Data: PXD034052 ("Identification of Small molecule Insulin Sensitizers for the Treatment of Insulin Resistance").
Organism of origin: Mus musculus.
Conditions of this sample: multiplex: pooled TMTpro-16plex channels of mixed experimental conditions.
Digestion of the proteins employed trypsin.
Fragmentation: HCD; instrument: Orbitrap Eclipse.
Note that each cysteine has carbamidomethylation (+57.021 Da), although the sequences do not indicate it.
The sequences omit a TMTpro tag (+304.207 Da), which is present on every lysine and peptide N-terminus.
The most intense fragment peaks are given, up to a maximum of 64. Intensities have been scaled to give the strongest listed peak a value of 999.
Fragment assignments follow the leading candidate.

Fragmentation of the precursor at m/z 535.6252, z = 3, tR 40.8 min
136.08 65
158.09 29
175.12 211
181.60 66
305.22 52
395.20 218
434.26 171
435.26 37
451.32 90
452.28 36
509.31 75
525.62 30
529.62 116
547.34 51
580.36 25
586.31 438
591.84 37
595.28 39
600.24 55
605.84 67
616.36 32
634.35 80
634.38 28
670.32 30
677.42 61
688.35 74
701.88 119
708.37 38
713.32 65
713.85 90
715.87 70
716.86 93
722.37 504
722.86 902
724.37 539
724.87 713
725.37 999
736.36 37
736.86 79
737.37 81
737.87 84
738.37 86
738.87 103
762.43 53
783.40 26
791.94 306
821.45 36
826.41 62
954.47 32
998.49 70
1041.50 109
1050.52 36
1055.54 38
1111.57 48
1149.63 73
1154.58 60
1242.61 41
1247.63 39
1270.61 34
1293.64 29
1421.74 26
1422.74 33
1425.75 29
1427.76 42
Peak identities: -
Suggested sequence: not identified
Measured neutral mass: 1603.854 Da